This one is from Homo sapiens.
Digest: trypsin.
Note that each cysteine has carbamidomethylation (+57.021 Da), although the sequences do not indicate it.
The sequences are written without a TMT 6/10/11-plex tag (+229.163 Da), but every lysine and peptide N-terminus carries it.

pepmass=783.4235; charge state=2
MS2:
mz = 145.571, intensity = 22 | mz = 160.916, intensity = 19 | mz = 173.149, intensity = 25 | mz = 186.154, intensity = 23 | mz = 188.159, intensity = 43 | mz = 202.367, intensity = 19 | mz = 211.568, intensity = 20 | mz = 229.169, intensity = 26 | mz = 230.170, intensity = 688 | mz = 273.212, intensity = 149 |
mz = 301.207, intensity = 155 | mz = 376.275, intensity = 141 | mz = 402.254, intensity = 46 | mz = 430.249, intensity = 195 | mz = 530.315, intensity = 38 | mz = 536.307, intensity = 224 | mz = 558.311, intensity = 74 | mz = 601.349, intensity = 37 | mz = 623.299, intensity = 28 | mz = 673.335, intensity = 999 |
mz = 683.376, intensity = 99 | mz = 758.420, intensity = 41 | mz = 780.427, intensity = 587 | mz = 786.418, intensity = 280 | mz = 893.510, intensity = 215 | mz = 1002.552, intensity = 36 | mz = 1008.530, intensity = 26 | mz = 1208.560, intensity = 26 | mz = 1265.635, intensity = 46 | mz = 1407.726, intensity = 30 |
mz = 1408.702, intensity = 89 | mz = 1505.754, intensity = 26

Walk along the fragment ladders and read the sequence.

Neutral mass 1564.832 Da (precursor m/z 783.4235, 2+).

y ladder from the C-terminus, baseline water + proton = 19.018:
y1 376.275: +357.257 = K(+229.16)
y2 536.307: +160.032 = C(+57.02)
y3 683.376: +147.069 = F
y4 780.427: +97.051 = P
y5 893.510: +113.083 = L/I
y6 1008.530: +115.020 = D
y8 1265.635: +257.105 = perhaps A + W, or E + Q (order unknown)
From the last y ion to the whole peptide (MH+): 300.20 = A with the terminal +229.16

Reading from the N-terminal end, the b series starts at a proton (1.007):
b1 301.207: +300.200 = A with the terminal +229.16
b2 430.249: +129.042 = E
b3 558.311: +128.062 = Q
b4 673.335: +115.024 = D
b5 786.418: +113.083 = L/I

The peptide in the match is AEQDLPFCK, at 1564.833 Da by calculation. Telling L from I takes more than these masses.

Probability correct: 0.99
Peak annotations:
intact tag	230.170
a1	273.212
b1	301.207
y1	376.275
a2	402.254
b2	430.249
a3	530.315
y2	536.307
b3	558.311
b4	673.335
y3	683.376
a5	758.420
y4	780.427
b5	786.418
y5	893.510
y6	1008.530
y8	1265.635